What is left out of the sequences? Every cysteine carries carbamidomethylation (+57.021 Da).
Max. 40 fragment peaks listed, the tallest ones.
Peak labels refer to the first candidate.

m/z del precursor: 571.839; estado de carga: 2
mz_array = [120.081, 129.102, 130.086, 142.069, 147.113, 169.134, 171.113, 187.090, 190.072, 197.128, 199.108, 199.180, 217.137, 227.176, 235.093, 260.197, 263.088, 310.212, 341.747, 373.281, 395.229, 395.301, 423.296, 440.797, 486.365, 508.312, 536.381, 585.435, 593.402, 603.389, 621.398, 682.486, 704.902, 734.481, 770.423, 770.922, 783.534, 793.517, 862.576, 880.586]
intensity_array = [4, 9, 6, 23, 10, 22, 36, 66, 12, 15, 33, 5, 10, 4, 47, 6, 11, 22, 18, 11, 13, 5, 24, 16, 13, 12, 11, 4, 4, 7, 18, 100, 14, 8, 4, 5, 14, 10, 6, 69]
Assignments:
  147.113 y1 +K
  260.197 y2 +L
  373.281 y3 +L
  486.365 y4 +I
  585.435 y5 +V
  682.486 y6 +P
  341.747 y6(2+)
  783.534 y7 +T
  880.586 y8 +P
  440.797 y8(2+)
  263.088 b2 +MM
  129.102 y1-H2O
  130.086 y1-NH3
  862.576 y8-H2O
  235.093 a2
  169.134 int. PV-CO
  171.113 int. PT-CO
  197.128 int. PV
  199.108 int. PT
  199.180 int. IL-CO
  227.176 int. IL
  310.212 int. PVI
  395.229 int. PTPV
  423.296 int. PVIL
  508.312 int. PTPVI
  536.381 int. PVILL
  621.398 int. PTPVIL
Candidates:
  MMPTPVILLK: 0.99
Chemical formula: C53H95N11O12S2 | Calculated mass: 1141.6603 Da | Bond coverage: 8 of 9 | Protein's organism: Homo sapiens

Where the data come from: Material from Homo sapiens was analysed. Proteolytic enzyme: trypsin. Frag. method: HCD.